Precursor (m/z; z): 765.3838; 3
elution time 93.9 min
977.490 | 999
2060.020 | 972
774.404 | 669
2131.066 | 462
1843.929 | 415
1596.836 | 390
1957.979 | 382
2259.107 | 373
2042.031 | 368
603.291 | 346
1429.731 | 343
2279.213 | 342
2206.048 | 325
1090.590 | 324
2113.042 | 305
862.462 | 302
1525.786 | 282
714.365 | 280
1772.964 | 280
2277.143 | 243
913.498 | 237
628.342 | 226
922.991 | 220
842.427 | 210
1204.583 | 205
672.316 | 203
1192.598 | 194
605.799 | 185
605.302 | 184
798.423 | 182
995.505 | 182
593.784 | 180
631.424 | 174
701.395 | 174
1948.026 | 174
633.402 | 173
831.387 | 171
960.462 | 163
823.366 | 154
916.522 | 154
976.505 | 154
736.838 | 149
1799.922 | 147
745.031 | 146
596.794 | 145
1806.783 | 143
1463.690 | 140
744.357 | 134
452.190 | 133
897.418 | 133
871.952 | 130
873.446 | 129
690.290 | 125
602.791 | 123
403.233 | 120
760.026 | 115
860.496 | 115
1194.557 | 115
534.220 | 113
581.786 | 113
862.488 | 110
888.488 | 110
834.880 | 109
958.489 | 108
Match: YATDTFAGLC[Propionamide]HQLTNALVER (prob. 90%)
Modified residues: propionamide on C10; Calculated mass: 2293.1161 Da; Protein: COP9 signalosome complex subunit 3 (COPS3, Q9UNS2); Position in protein: 95-114; Neutral mass: 2293.130 Da; Residues the ladder does not order: T3-D4, A7-T14, N15-L17, V18-R20
Annotated peaks: y3 at 403.233 | b5-18 at 534.220 | y6 at 701.395 | y14(2+) at 798.423 | y15(2+) at 871.952 | y16 at 1843.929 | y18-18 at 2042.031 | y18 at 2060.020 | y19-18 at 2113.042 | y19 at 2131.066

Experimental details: The sample originates from Homo sapiens. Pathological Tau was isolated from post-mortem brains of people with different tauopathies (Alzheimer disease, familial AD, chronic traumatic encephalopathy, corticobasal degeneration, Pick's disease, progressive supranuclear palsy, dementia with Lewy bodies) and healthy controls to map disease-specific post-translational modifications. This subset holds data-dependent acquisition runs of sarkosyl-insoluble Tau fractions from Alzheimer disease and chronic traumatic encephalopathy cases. Recorded for this sample: material: cerebral cortex; clinical group: chronic traumatic encephalopathy; extract: sarkosyl-insoluble fraction. The digestion used trypsin. Data were collected on timsTOF Pro.